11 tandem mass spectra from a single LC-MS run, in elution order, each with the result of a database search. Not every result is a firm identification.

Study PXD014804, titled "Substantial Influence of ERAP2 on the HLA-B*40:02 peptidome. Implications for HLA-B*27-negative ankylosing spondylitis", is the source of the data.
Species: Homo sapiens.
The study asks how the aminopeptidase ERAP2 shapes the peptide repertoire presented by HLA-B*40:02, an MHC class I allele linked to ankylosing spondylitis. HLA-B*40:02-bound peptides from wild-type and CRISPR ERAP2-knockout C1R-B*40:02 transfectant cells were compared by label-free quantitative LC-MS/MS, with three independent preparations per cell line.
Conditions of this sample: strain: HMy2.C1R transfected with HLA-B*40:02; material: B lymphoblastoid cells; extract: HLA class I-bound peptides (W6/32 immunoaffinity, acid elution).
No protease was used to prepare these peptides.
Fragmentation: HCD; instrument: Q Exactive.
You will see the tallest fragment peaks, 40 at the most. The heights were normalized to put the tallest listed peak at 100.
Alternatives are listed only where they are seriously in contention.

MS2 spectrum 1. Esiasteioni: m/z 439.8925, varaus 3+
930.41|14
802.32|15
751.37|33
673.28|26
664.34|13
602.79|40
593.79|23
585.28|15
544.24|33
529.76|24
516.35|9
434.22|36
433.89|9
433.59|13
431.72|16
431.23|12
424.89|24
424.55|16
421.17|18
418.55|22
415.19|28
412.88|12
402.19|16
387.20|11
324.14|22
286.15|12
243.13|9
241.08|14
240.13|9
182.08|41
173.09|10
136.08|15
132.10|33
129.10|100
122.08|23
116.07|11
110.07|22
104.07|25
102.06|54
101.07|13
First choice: REEEEEKKQL (0.99)
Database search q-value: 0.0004
Ion assignments:
mz,ion
101.07,imm. Q
102.06,imm. E
132.10,y1
243.13,y2-NH3
286.15,b2
387.20,a3
415.19,b3
433.89,prec-H2O+++
434.22,prec-NH3+++
516.35,y4
529.76,b8++
544.24,b4
585.28,b9-NH3++
593.79,b9++
673.28,b5
802.32,b6
930.41,b7

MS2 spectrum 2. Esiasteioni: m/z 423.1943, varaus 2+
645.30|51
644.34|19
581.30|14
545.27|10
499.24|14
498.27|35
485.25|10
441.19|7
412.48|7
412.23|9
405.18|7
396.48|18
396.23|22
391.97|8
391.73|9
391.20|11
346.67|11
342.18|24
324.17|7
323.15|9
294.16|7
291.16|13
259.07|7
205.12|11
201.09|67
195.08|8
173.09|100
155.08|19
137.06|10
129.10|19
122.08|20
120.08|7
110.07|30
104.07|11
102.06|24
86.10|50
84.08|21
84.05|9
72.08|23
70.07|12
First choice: AEM[Oxidation]GVHSV (0.99)
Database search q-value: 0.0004
Ion assignments:
mz,ion
72.08,imm. V
84.05,imm. E-H2O
102.06,imm. E
110.07,imm. H
173.09,a2
201.09,b2
205.12,y2
291.16,y6-CH4SO++
294.16,int(GVH)
323.15,y6++
324.17,y3-H2O
342.18,y3
391.20,prec-CH4SO++
441.19,int(M[Oxidation]GVH)
498.27,y5
581.30,y6-CH4SO
645.30,y6

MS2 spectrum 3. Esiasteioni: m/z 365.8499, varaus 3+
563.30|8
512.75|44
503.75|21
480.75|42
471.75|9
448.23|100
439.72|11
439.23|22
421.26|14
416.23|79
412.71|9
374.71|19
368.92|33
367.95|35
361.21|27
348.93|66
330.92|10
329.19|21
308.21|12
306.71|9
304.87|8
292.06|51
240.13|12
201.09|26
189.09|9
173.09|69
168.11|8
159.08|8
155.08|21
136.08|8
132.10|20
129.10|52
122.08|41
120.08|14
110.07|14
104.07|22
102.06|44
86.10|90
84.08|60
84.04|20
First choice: AEAQRFARM[Oxidation] (0.90)
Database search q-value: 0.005
Ion assignments:
mz,ion
84.04,imm. E-H2O
102.06,imm. E
120.08,imm. F
173.09,a2
201.09,b2
329.19,y3-CH4SO
412.71,y6++
416.23,y7-CH4SO++
439.72,y7-NH3++
448.23,y7++
480.75,y8-CH4SO++
503.75,y8-H2O++
512.75,y8++

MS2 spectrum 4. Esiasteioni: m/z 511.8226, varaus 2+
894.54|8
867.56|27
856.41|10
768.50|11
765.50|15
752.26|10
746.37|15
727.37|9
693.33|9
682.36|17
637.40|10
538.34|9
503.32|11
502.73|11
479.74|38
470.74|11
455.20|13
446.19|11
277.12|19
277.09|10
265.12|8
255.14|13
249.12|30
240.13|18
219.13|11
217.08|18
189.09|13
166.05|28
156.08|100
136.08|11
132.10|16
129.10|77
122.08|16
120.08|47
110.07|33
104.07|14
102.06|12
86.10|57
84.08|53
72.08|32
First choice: KEKVVALVH (0.99)
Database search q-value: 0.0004
Ion assignments:
mz,ion
72.08,imm. V
84.08,imm. K-NH3
86.10,imm. L/I
102.06,imm. E
110.07,imm. H
156.08,y1
240.13,b2-H2O
255.14,y2
637.40,y6
765.50,y7
768.50,b7
867.56,b8
894.54,y8

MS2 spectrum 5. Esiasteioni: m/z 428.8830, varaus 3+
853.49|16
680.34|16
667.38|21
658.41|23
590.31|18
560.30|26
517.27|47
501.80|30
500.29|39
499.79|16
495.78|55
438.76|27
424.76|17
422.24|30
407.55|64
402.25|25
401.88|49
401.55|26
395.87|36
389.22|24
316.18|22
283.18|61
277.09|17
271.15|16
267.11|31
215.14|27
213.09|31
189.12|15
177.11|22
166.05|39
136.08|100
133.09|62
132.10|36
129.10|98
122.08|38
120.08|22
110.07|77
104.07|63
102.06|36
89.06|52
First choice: HEILRQVNEM[Oxidation] (0.99)
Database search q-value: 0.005
Ion assignments:
mz,ion
102.06,imm. E
110.07,imm. H
166.05,y1
267.11,b2
277.09,y2-H2O
316.18,b5-H2O++
389.22,b6++
407.55,prec-CH4SO+++
438.76,b7++
495.78,b8++
560.30,b9++

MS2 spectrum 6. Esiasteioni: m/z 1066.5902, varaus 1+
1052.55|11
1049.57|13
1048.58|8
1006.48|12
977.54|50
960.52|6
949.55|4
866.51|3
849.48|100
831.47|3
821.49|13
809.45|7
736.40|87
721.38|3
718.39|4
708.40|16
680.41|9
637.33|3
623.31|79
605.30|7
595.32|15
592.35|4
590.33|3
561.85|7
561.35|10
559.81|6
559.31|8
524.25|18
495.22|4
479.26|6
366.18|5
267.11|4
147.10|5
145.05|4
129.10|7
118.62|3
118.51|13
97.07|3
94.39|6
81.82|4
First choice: KEEHVIIQA (0.99)
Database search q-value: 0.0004
Ion assignments:
mz,ion
267.11,int(EH)
366.18,int(EHV)
479.26,int(EHVI)
495.22,int(EEHV)
524.25,b4
595.32,a5
605.30,b5-H2O
623.31,b5
680.41,y6
708.40,a6
718.39,b6-H2O
736.40,b6
809.45,y7
821.49,a7
831.47,b7-H2O
849.48,b7
949.55,a8
960.52,b8-NH3
977.54,b8
1048.58,prec-H2O
1049.57,prec-NH3

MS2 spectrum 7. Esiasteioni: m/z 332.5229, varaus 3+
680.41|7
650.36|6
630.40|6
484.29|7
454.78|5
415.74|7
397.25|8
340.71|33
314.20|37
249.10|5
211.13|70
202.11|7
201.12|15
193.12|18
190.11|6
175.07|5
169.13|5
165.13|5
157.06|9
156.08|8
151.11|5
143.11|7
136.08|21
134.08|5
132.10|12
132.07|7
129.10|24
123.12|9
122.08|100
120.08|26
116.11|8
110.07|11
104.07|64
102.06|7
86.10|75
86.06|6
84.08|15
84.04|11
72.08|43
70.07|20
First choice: SDLPVKVTH (0.90)
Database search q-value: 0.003
Ion assignments:
mz,ion
70.07,imm. P
72.08,imm. V
84.08,imm. K-NH3
86.10,imm. L/I
110.07,imm. H
156.08,y1
175.07,a2
340.71,y6++
397.25,y7++
484.29,y4
680.41,y6

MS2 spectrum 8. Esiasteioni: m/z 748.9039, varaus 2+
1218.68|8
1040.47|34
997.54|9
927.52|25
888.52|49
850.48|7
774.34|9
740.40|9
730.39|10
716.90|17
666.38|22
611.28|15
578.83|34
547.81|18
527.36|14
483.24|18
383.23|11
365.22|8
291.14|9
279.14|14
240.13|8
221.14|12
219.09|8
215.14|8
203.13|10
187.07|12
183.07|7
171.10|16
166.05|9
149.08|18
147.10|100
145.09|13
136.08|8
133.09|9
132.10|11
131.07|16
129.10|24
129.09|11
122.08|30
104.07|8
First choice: KELEFSKDKILM[Oxidation] (0.90)
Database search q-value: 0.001
Ion assignments:
mz,ion
166.05,y1
215.14,y2-CH4SO
240.13,b2-H2O
279.14,y2
666.38,b11++
716.90,prec-CH4SO++
740.40,prec-NH3++
850.48,y7
997.54,y8
1218.68,b10

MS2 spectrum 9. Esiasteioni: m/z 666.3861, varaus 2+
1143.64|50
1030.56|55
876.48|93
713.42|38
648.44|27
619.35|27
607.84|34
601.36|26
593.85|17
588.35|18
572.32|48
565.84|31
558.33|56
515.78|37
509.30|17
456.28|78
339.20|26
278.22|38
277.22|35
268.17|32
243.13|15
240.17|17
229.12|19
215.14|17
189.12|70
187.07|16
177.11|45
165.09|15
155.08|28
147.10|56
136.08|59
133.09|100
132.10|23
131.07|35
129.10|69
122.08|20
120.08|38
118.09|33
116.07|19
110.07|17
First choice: KEKDIVYPGIAV (0.90)
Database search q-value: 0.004
Ion assignments:
mz,ion
118.09,y1
136.08,imm. Y
155.08,int(PG)
189.12,y2
229.12,int(DI)
268.17,int(PGI)
339.20,int(PGIA)
456.28,y5
515.78,b9++
572.32,b10++
607.84,b11++
619.35,y6
713.42,b6
876.48,b7
1030.56,b9
1143.64,b10

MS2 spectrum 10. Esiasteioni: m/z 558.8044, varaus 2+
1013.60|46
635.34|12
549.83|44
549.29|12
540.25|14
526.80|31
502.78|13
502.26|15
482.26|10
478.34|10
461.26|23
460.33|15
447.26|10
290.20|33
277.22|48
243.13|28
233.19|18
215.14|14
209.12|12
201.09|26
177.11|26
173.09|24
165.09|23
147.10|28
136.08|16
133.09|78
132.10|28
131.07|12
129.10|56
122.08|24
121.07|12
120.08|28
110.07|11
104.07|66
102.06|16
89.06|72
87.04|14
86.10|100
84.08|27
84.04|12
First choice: [Gln->pyro-Glu]-QEKIDKLM[Oxidation]I (0.40); or another sequence or form (0.60)
Ion assignments:
mz,ion
84.04,a1
84.08,imm. K-NH3
86.10,imm. L/I
102.06,imm. E
132.10,y1
215.14,y2-CH4SO
482.26,b4
526.80,prec-CH4SO++
635.34,y5

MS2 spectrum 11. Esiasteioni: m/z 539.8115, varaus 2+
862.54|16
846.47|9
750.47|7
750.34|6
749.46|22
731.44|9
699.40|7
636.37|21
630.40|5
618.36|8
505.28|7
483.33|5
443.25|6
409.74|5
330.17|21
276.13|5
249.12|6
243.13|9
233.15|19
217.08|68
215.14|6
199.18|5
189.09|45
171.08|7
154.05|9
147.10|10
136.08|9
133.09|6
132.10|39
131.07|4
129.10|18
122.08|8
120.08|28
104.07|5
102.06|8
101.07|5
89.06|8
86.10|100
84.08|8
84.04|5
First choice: SEILKQFTL (0.99)
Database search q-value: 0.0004
Ion assignments:
mz,ion
84.04,imm. E-H2O
84.08,imm. K-NH3
86.10,imm. L/I
101.07,imm. Q
102.06,imm. E
120.08,imm. F
132.10,y1
189.09,a2
215.14,y2-H2O
217.08,b2
233.15,y2
243.13,int(EI)
249.12,int(FT)
276.13,int(QF)
330.17,b3
443.25,b4
483.33,int(ILKQ)
505.28,int(KQFT)
618.36,y5-H2O
636.37,y5
699.40,b6
731.44,y6-H2O
749.46,y6
846.47,b7
862.54,y7